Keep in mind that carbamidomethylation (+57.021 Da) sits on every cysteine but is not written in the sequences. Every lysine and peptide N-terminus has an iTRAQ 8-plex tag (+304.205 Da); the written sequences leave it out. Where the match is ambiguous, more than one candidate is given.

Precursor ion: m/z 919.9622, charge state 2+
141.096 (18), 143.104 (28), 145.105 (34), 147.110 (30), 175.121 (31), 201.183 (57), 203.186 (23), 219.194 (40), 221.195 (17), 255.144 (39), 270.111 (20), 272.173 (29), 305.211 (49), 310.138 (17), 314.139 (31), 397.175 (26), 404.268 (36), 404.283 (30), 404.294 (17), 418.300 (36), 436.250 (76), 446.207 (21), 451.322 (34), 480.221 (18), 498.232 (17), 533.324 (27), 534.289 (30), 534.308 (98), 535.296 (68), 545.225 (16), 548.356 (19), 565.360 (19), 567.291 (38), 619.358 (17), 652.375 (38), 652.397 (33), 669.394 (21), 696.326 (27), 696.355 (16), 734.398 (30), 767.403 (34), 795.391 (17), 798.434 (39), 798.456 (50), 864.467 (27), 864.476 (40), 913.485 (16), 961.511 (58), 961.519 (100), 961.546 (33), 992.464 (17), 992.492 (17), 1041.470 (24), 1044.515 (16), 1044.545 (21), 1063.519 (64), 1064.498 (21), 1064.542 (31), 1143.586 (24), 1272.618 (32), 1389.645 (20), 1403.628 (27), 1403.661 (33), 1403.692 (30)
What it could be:
#1 MMEVMDENLGLPR | 99%
PTMs: only the fixed ones | Mass error: +3.0 ppm | Bond coverage: 9 of 12 | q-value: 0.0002 | Species: Arachis hypogaea | Measured neutral mass: 1837.910 Da
Matched peaks:
- 175.121: y1
- 255.144: y2-NH3
- 272.173: y2
- 305.211: intact tag
- 436.250: b1
- 567.291: b2
- 652.375: y6-NH3
- 669.394: y6
- 696.326: b3
- 767.403: a4
- 795.391: b4
- 798.456: y7
- 913.485: y8
- 1041.470: b6
- 1044.515: y9
- 1143.586: y10
- 1272.618: y11
- 1403.661: y12

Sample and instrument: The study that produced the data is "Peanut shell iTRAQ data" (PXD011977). The sample under study is from Arachis hypogaea. The sample: run type: fraction series; material: shell; extract: high-pH reversed-phase peptide fraction; itraq channels: mixed treatment conditions. Enzyme used for proteolysis: trypsin. MS used: TripleTOF 5600.